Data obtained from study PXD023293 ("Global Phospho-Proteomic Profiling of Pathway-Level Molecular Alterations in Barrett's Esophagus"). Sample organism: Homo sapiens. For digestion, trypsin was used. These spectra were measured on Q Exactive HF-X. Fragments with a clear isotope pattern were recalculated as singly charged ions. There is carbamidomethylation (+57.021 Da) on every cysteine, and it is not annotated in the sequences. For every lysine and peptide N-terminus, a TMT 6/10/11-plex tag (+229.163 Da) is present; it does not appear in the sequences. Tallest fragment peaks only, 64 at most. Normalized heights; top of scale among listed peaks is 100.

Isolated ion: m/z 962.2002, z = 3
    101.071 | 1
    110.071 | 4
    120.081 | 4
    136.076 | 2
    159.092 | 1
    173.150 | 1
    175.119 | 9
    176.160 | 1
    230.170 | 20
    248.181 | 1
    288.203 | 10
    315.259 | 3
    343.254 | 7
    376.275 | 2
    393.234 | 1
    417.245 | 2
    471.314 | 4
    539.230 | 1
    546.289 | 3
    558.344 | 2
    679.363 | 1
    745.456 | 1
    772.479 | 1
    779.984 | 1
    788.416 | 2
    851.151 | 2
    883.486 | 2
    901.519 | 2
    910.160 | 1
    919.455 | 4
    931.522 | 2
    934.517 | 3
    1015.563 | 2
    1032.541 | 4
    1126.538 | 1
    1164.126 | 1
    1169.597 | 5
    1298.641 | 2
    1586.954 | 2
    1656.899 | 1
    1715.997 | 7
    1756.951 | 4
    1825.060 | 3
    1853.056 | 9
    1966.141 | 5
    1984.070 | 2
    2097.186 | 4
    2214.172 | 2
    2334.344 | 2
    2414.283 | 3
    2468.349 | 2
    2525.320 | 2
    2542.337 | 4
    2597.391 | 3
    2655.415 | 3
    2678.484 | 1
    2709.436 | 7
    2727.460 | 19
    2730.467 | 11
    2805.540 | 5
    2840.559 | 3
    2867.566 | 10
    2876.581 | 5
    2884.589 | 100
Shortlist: {"LQSLTENLTKEHLMLEEELR": "99%"}
Molecular formula: C120[13C]8H216N30[15N]2O40S
Theoretical neutral mass: 2883.5781 Da
Explained intensity: 72%
Cleavages seen: 17 of 19
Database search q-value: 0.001
Taxon: Homo sapiens
Neutral mass: 2883.579 Da
Residues whose order the peaks leave open: T9-K10, L15-E16
Fragment annotation:
101.071: immonium Q
110.071: immonium H
175.119: y1
230.170: whole tag
288.203: y2
315.259: a1
343.254: b1
417.245: y3
471.314: b2
546.289: y4
558.344: b3
772.479: b5
788.416: y6
901.519: b6
919.455: y7
1015.563: b7
1032.541: y8
1164.126: y17 2+
1169.597: y9
1298.641: y10
1586.954: b10
1715.997: b11
1756.951: y12
1825.060: a12
1853.056: b12
1966.141: b13
1984.070: y14
2097.186: b14
2214.172: y16
2414.283: y18
2468.349: b17
2525.320: y19-NH3
2542.337: y19
2597.391: b18
2884.589: precursor